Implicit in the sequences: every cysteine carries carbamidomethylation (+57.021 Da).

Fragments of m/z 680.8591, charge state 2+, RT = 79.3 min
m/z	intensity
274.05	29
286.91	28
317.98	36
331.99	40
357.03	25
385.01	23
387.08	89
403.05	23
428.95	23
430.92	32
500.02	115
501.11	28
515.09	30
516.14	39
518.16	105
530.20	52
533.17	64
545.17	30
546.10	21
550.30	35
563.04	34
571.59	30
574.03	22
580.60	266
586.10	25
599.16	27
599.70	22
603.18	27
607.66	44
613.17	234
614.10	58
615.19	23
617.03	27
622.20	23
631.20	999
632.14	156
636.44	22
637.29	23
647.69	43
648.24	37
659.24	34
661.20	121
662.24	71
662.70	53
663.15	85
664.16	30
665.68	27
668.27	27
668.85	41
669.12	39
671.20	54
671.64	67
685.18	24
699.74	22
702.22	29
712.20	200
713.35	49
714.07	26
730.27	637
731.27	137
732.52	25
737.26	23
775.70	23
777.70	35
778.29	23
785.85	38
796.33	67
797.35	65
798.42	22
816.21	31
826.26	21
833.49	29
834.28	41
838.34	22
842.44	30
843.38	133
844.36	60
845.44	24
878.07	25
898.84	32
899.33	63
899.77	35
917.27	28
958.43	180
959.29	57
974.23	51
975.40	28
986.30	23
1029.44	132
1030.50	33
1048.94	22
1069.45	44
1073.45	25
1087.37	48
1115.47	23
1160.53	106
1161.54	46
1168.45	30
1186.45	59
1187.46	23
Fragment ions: 274.05 [y2], 387.08 [y3], 516.14 [y4], 730.27 [y6], 843.38 [y7], 958.43 [y8], 1029.44 [y9], 1160.53 [y10], 580.60 [y10 2+], 331.99 [b3], 403.05 [b4], 518.16 [b5], 1087.37 [b10], 1186.45 [b11], 385.01 [b4-H2O], 500.02 [b5-H2O], 613.17 [b6-H2O], 1069.45 [b10-H2O], 1168.45 [b11-H2O], 631.20 [y5 or b6], 712.20 [b7-H2O or y6-H2O], 501.11 [b5-H2O iso1], 614.10 [b6-H2O iso1], 731.27 [y6 iso1], 844.36 [y7 iso1], 959.29 [y8 iso1], 1030.50 [y9 iso1], 1161.54 [y10 iso1], 1187.46 [b11 iso1]
Plausible peptides:
1) SIMADLVN[+0.9840]EIVR	toss-up
Neutral mass: 1359.704 Da

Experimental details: Source organism: Rhizobium cf. leguminosarum. Whole-cell lysates in SDS buffer, acetone precipitation, urea/thiourea resuspension, TCEP reduction, chloroacetamide alkylation, overnight trypsin digestion, C18 StageTip cleanup; label-free DDA on LTQ Orbitrap Elite. Recorded for this sample: material: whole cell lysate; treatment: sulfoquinovose. Cleavage enzyme: trypsin. For these measurements the instrument was LTQ Orbitrap Elite and fragmentation was done by CID. Fragment m/z values are accurate only to about 0.5.